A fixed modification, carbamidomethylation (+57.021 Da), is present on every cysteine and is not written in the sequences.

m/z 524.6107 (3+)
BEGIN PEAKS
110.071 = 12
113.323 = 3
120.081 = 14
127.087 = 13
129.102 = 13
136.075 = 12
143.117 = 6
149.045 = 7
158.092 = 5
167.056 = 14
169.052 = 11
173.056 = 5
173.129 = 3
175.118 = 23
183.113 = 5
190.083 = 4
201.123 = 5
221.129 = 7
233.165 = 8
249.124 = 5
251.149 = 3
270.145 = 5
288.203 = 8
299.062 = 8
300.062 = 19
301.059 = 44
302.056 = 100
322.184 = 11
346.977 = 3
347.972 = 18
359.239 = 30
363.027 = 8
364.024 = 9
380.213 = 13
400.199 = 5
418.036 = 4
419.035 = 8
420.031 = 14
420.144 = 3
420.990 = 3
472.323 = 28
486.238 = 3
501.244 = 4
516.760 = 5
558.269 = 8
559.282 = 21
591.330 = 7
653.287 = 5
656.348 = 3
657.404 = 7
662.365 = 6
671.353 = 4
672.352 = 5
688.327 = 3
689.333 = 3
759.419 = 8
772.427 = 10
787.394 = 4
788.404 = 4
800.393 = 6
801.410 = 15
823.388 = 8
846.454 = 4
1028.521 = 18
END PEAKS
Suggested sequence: YVHTGIEDGQLAIR
Assignment confidence: 0.99
Chemical formula: C69H110N20O22 | Cleavages seen: 10 of 13
Peak identities:
175.118  y1
288.203  y2
359.239  y3
472.323  y4
657.404  y6
772.427  y7
400.199  b3
501.244  b4
558.269  b5
671.353  b6
800.393  b7
158.092  y1-NH3
110.071  imm(H)
136.075  imm(Y)

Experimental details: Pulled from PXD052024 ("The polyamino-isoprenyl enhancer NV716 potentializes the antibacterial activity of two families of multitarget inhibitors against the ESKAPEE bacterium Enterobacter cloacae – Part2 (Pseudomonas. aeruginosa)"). organism=Pseudomonas aeruginosa BWHPSA046. Sample conditions: strain: PAO1; material: total cell lysate; extract: streptavidin enrichment of desthiobiotin-clicked proteins. Enzyme used for proteolysis: trypsin. These spectra were measured on Q Exactive Plus. Processing: isotope clusters collapsed and converted to charge 1; other peaks left as measured.